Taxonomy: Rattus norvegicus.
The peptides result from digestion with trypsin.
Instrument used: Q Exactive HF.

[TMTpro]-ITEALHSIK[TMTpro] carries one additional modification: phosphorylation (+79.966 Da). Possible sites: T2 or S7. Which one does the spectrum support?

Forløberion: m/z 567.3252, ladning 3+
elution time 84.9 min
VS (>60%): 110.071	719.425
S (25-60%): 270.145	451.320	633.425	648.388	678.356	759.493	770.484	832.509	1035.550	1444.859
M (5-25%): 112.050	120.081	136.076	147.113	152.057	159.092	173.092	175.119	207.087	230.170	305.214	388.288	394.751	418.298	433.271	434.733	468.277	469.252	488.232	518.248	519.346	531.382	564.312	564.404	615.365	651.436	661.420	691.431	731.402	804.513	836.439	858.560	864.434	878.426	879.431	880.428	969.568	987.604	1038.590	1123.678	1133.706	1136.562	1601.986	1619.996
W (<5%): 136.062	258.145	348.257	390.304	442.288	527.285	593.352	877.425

On the basis of b3+ at 648.388, b4+ at 719.425 and b5+ at 832.509, the site that fits is S7, not T2. Localized to S7: [TMTpro]-ITEALHS[Phospho]IK[TMTpro].

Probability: 99%
Fragment ions:
ion	m/z
imm(H)	110.071
b4+	719.425
b5+	832.509
y4-H3PO4+	770.484
y1+	451.320
b3+	648.388
y6-NH3+	1035.550
y3-H3PO4+	633.425
b7-H3PO4+	1038.590
b1+	418.298
y2+	564.404
cleaved tag	305.214
y4++	434.733
b6+	969.568
y3+	731.402
b2+	519.346
a5+	804.513
b7+	1136.562
a4+	691.431
a1+	390.304
y5-H3PO4++	442.288